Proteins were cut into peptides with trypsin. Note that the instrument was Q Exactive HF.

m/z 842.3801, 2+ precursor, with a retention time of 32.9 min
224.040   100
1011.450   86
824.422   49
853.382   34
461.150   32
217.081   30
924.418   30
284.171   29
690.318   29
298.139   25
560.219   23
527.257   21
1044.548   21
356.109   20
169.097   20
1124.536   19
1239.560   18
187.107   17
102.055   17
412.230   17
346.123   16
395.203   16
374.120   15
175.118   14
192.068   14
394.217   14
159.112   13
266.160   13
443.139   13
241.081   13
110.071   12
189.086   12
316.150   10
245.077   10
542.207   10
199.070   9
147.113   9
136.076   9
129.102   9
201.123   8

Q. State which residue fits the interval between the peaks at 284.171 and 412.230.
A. The distance between the peaks is 128.059, which fits the residue mass of glutamine (Q), 128.059.

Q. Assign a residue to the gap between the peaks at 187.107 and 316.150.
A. Observed difference: 129.043. Matching residue: glutamate (E). Residue mass: 129.043.

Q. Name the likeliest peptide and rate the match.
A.
1. VSEEDISAYYDQHK, 99%

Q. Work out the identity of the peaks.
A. 147.113 -> y1 | 284.171 -> y2 | 412.230 -> y3 | 527.257 -> y4 | 690.318 -> y5 | 853.382 -> y6 | 924.418 -> y7 | 1011.450 -> y8 | 1124.536 -> y9 | 1239.560 -> y10 | 187.107 -> b2 | 316.150 -> b3 | 560.219 -> b5 | 129.102 -> y1-H2O | 266.160 -> y2-H2O | 394.217 -> y3-H2O | 395.203 -> y3-NH3 | 169.097 -> b2-H2O | 298.139 -> b3-H2O | 542.207 -> b5-H2O | 159.112 -> a2 | 189.086 -> internal-SE-CO | 199.070 -> internal-SE-H2O | 201.123 -> internal-IS | 217.081 -> internal-SE | 245.077 -> internal-ED | 346.123 -> internal-SEE | 356.109 -> internal-EED-H2O | 374.120 -> internal-EED | 461.150 -> internal-SEED | 102.055 -> immonium E | 110.071 -> immonium H | 136.076 -> immonium Y